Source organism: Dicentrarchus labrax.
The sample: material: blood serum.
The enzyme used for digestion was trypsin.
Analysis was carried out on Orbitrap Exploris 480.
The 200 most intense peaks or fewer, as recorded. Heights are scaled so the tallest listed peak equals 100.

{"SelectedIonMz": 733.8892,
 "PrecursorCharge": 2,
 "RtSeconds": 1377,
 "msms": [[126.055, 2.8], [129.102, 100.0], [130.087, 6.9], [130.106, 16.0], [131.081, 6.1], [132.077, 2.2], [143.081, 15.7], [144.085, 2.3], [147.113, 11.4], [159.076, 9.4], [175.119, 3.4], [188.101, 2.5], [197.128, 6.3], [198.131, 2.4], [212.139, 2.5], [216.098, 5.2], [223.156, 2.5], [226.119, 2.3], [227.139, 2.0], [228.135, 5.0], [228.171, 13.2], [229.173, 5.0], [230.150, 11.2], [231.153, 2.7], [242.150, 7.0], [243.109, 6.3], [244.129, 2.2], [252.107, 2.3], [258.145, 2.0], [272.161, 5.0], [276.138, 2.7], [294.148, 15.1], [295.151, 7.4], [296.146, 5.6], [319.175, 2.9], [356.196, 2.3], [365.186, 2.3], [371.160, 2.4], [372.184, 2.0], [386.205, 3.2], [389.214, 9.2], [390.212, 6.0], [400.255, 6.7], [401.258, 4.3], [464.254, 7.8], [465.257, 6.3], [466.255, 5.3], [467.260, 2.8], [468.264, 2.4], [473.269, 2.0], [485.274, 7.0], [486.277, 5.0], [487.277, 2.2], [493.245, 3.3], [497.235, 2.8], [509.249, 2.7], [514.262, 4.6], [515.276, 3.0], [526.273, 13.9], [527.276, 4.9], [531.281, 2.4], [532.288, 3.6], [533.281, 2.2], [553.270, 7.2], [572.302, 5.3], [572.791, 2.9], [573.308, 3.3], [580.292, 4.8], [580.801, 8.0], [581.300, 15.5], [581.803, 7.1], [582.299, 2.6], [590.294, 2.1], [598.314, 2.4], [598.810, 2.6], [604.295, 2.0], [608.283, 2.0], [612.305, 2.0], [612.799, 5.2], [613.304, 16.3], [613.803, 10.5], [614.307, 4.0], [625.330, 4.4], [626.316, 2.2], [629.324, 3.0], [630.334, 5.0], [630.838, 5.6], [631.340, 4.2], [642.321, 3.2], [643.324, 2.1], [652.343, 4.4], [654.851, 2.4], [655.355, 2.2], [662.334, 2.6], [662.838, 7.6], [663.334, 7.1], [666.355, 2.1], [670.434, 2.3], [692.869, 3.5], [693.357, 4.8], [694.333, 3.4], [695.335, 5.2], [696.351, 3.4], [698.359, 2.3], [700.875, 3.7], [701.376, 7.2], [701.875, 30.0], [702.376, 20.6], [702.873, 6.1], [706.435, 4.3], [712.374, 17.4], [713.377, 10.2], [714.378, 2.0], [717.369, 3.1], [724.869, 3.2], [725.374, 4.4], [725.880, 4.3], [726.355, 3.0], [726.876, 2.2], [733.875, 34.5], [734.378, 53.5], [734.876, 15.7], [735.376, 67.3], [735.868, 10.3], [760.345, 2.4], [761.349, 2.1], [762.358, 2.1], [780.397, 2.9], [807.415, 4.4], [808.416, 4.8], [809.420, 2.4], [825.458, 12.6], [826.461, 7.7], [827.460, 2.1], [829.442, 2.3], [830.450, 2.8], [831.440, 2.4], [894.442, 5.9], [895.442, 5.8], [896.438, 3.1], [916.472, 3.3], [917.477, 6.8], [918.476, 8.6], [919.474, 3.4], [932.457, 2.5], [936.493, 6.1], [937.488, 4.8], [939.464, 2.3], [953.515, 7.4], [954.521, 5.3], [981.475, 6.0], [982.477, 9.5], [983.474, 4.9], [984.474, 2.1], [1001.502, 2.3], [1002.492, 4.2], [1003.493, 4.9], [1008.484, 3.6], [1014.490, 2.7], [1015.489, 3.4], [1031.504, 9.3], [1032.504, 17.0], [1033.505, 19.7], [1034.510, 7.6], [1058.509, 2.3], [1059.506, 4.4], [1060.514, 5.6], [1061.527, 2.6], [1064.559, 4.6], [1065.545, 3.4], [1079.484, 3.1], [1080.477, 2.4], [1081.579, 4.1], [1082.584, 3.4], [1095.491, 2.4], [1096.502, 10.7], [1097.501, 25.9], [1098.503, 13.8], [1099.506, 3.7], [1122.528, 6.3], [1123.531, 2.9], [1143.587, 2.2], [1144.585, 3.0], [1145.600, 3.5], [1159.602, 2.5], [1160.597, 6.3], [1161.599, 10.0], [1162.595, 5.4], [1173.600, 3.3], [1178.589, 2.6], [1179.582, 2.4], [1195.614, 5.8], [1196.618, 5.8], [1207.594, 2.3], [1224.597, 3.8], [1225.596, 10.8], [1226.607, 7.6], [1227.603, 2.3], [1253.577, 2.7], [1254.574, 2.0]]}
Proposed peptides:
#1 SALNQQISVHNQK (confidence 0.99)
Chemical formula: C61H103N21O21
Theoretical neutral mass: 1465.7637 Da
Bond coverage: 9 of 12
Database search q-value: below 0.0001
Precursor neutral mass: 1465.764 Da
Order taken from the database: S1-A2, S8-V9, N11-Q12
Assignments:
- 147.113: y1
- 389.214: y3
- 526.273: y4
- 712.374: y6
- 825.458: y7
- 953.515: y8
- 1081.579: y9
- 1195.614: y10
- 598.314: y10 2+
- 654.851: y11 2+
- 159.076: b2
- 272.161: b3
- 386.205: b4
- 514.262: b5
- 642.321: b6
- 129.102: y1-H2O
- 130.087: y1-NH3
- 258.145: y2-NH3
- 372.184: y3-NH3
- 509.249: y4-NH3
- 936.493: y8-NH3
- 532.288: y9-H2O 2+
- 1178.589: y10-NH3
- 497.235: b5-NH3
- 131.081: a2
- 725.374: parent-NH3 2+
- 130.106: y1-H2O M+1
- 527.276: y4 M+1
- 643.324: b6 M+1
- 655.355: y11 2+ M+1
- 713.377: y6 M+1
- 714.378: y6 M+2
- 725.880: parent-NH3 2+ M+1
- 826.461: y7 M+1
- 827.460: y7 M+2
- 937.488: y8-NH3 M+1
- 954.521: y8 M+1
- 1082.584: y9 M+1
- 1196.618: y10 M+1